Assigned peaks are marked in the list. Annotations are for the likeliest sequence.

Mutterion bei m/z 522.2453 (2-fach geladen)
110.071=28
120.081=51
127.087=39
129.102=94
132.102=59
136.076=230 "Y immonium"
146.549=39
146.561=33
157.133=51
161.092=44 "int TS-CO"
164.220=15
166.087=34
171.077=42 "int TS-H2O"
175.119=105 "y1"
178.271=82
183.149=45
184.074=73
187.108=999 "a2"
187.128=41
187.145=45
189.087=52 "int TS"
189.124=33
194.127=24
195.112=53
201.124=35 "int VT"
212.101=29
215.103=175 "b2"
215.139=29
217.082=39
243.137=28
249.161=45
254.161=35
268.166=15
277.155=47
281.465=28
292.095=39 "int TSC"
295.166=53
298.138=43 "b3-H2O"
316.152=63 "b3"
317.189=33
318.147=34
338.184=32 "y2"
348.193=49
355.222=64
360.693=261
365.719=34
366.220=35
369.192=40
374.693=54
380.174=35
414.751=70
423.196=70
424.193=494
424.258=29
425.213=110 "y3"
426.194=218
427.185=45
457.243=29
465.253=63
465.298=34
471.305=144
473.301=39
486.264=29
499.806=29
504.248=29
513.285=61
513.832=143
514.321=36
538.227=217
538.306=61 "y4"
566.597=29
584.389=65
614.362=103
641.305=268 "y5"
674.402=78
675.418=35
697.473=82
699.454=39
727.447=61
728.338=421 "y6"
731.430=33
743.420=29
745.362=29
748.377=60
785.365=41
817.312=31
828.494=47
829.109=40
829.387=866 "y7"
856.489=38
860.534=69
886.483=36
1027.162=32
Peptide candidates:
#1 DVTSCISYR	99%
Elemental formula: C43H70N12O16S
Calculated monoisotopic mass: 1042.4753 Da
Precursor mass error: +0.7 ppm
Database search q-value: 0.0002
Source protein: Influenza virus NS1A-binding protein (IVNS1ABP, Q9Y6Y0)
Taxon: Homo sapiens
Measured neutral mass: 1042.476 Da
Order taken from the database: D1-V2

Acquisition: The sample material stems from Homo sapiens. Recorded for this sample: clinical group: acute myeloid leukemia; extract: HLA-bound peptides (immunoprecipitation). Peptides analyzed as is, no protease digest. The method of fragmentation was HCD.